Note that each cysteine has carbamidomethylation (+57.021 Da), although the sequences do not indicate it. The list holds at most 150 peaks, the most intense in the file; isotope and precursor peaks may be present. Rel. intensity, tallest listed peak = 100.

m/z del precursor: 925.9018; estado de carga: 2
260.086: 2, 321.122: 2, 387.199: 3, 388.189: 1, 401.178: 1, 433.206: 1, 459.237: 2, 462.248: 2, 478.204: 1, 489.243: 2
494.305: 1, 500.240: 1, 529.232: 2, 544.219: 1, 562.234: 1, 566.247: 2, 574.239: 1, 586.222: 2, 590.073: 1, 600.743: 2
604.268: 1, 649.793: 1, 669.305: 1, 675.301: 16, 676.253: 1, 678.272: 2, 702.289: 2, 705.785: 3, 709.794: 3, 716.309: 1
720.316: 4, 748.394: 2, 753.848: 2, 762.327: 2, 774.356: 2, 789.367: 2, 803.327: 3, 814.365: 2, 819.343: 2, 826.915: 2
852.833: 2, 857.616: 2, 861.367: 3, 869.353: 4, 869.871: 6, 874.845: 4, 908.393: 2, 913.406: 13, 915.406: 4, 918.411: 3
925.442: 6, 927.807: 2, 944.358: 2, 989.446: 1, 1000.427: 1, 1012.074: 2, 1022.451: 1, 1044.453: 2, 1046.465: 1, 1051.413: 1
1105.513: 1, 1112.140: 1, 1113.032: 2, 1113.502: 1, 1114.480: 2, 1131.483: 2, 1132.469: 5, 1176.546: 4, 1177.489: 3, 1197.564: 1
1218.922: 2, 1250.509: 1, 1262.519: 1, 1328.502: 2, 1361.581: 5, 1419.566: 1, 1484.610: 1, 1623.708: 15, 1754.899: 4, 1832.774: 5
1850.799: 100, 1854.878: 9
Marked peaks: 401.178 y3-NH3, 433.206 b4, 489.243 y4, 566.247 y10 2+, 604.268 y5, 675.301 y6, 709.794 y13 2+, 720.316 b7, 803.327 y15-NH3 2+, 869.353 y16 2+, 913.406 y8, 1044.453 y9, 1114.480 y10-NH3, 1131.483 y10, 1361.581 y12, 1850.799 p
Best match: IDGFGTESMTHADAQDR, 0.99
Modified residues: none | Formula: C75H115N23O30S | Calculated mass: 1849.7901 Da | Cleavages seen: 9 of 16 | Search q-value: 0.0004 | Taxon: Mus musculus | Measured neutral mass: 1849.789 Da | Specificity: one end was not made by the enzyme

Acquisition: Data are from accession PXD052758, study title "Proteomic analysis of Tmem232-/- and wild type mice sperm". In terms of species, the sample is from Mus musculus. Recorded for this sample: material: sperm from caudal epididymis; time: 8 weeks old; multiplexed genotypes: Tmem232 knockout and wild type. Digestion was done with trypsin. These spectra were measured on timsTOF Pro. The peak lists were processed by MaxQuant, which moves fragments of known charge to their 1+ m/z.